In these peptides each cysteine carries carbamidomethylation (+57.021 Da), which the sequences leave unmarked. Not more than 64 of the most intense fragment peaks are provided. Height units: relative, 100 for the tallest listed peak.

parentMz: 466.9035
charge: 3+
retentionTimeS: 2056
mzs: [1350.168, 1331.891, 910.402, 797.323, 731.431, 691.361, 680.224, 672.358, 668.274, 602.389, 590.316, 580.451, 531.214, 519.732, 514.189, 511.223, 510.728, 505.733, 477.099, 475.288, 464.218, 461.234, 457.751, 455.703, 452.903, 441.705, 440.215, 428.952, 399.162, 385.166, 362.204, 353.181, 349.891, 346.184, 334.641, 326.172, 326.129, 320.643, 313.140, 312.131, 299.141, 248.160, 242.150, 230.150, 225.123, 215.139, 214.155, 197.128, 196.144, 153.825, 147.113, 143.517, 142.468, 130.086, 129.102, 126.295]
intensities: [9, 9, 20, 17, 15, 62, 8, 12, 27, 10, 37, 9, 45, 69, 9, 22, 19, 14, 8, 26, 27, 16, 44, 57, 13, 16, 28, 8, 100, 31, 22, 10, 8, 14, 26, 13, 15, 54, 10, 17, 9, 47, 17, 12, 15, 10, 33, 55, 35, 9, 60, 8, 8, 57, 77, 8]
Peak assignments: 399.162 b6++, 129.102 y1-H2O, 519.732 b8++, 147.113 y1, 130.086 y1-NH3, 455.703 b7++, 197.128 IT-H2O internal, 248.160 y2, 531.214 b4, 214.155 IQ-CO internal, 668.274 b5, 334.641 b5++, 511.223 b8-NH3++, 910.402 b7, 510.728 b8-H2O++, 242.150 IQ internal, 797.323 b6, 461.234 precursor-NH3+++, 731.431 y6, 326.129 b5-NH3++, 230.150 y2-H2O, 602.389 y5, 215.139 IT internal, 514.189 b4-NH3
ID: (+43.01)-SREDHEIQITK
Assignment confidence: 0.80
Not ruled out: something else (prob. 0.20)
Precursor neutral mass: 1397.689 Da

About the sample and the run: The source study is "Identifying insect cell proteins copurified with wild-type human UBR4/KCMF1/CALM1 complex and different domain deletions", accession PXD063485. The sample analysed here came from Trichoplusia ni. Recorded for this sample: strain: High Five cells; material: purified recombinant human UBR4/KCMF1/CALM1 complex with copurified insect proteins; extract: HisTrap affinity and size-exclusion purification. Digestion of the proteins employed trypsin. Spectra were acquired by HCD fragmentation; the instrument was Orbitrap Exploris 480.